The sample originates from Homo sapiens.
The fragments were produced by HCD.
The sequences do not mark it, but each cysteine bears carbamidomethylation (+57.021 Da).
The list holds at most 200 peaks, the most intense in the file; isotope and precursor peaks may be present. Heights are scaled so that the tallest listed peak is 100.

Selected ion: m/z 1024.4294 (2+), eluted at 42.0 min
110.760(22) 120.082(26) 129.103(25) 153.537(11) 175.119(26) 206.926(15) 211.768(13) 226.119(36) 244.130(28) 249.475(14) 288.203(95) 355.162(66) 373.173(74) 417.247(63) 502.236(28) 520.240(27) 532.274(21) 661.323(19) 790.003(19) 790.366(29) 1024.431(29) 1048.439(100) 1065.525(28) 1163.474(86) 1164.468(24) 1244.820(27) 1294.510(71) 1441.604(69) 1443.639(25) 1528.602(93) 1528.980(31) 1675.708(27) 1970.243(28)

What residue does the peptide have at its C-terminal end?
It is arginine (R).

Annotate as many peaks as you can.
y(1) at 175.119, y(2) at 288.203, y(3) at 417.247, y(4) at 532.274, y(5) at 661.323, y(6) at 790.366, y(8) at 1048.439, y(9) at 1163.474, y(10) at 1294.510, y(11) at 1441.604, y(12) at 1528.602, y(13) at 1675.708, b(2) at 244.130, b(3) at 373.173, b(4) at 520.240, b(2)-H2O at 226.119, b(3)-H2O at 355.162, b(4)-H2O at 502.236, precursor 2+ at 1024.431, imm(F) at 120.082, y(9) iso1 at 1164.468

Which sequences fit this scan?
DKEFSFMDEEEEDEIR (prob. 99%)